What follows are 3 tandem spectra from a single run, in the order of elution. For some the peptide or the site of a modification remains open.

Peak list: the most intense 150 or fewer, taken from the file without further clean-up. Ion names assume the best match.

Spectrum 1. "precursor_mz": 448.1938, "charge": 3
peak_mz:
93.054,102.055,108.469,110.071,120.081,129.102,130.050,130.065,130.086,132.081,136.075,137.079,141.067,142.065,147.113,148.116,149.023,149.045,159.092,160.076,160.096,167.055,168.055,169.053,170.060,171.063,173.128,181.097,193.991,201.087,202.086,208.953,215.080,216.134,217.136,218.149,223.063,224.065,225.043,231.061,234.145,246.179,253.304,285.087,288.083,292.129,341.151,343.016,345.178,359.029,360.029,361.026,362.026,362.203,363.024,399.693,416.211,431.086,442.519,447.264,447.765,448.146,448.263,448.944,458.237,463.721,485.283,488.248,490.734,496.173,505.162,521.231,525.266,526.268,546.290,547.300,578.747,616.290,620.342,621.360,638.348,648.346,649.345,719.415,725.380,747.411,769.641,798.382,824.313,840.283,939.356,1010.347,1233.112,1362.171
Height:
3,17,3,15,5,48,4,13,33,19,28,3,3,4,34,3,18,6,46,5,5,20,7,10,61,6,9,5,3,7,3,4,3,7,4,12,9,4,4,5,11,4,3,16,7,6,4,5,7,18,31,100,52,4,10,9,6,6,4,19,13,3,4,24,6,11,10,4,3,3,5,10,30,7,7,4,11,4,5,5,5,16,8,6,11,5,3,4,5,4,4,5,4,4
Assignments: none
Best candidate: none found
Some peaks fit a peptide that may have been co-isolated: SKAEAESLYQSK (3+), giving y1+ 147.113, b2+ 216.134, y2+ 234.145, y3+ 362.203, b4+ 416.211, y4+ 525.266, b6+ 616.290, y5+ 638.348, y6+ 725.380

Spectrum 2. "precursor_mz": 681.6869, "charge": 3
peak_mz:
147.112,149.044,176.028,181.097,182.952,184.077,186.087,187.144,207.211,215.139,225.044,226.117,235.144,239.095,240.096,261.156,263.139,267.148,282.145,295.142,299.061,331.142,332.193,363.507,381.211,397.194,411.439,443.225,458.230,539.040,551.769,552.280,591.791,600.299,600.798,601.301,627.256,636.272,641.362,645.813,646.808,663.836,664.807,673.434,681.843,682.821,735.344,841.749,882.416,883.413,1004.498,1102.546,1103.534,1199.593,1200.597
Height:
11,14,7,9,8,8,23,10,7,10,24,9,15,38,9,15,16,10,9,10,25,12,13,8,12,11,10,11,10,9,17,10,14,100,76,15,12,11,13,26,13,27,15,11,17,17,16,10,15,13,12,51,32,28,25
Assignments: none
Best candidate: unknown

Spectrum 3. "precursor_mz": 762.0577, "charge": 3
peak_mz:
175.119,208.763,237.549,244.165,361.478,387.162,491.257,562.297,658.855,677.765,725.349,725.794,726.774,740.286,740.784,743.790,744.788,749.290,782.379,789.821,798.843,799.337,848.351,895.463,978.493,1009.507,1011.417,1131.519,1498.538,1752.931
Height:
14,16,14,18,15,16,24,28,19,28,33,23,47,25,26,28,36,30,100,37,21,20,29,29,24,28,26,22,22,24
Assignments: none
Best candidate: no confident match

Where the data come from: Recorded for this sample: organism: Arabidopsis thaliana; strain: Columbia; material: native 2D gel piece of submerged culture medium; genotype: wild type; medium: B5 liquid medium with 1% sucrose; extract: in-gel Lys-C/trypsin digest. Enzyme used for proteolysis: trypsin. Precursors were fragmented using HCD; instrument: Q Exactive.